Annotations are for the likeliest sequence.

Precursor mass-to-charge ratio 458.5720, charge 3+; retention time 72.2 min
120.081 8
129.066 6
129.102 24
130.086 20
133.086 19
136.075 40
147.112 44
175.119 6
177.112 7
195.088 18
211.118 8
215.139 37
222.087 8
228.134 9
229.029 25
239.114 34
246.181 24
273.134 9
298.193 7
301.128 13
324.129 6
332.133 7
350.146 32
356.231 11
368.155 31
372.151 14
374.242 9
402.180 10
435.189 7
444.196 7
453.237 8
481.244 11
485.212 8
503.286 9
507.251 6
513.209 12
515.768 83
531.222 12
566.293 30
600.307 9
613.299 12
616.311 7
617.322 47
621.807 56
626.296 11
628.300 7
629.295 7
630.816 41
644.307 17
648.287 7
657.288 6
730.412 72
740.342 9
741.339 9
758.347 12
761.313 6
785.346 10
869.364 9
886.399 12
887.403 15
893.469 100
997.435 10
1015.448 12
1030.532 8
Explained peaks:
y1-H2O 129.102
y1-NH3 130.086
immonium Y 136.075
y1 147.112
TH-CO internal 211.118
a2 215.139
LN internal 228.134
TH internal 239.114
y2 246.181
HY-CO internal 273.134
HY internal 301.128
ETH-H2O internal 350.146
y3-H2O 356.231
ETH internal 368.155
NEQ internal 372.151
y3 374.242
THY internal 402.180
b4 481.244
y4 503.286
y8-NH3++ 507.251
y8++ 515.768
ETHY internal 531.222
y9++ 566.293
y5-NH3 600.307
a5 616.311
y5 617.322
y10-H2O++ 621.807
b5-H2O 626.296
y10++ 630.816
b5 644.307
y6 730.412
y7 893.469
y8 1030.532
Assignment: IETHYLNEQVK 0.99
Mods: none | Elemental formula: C61H96N16O20 | Mass error: -3.3 ppm | Intensity explained: 74% | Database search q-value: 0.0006 | Source protein: Ferritin heavy chain (FTH1, P02794) | Protein positions: 134-144 | Taxon: Homo sapiens | Observed mass: 1372.694 Da | Order taken from the database: none

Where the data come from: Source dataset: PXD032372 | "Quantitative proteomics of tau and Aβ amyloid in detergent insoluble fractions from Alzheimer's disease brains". organism=Homo sapiens. Enzyme: trypsin. Precursors were fragmented using HCD; instrument: Orbitrap Eclipse.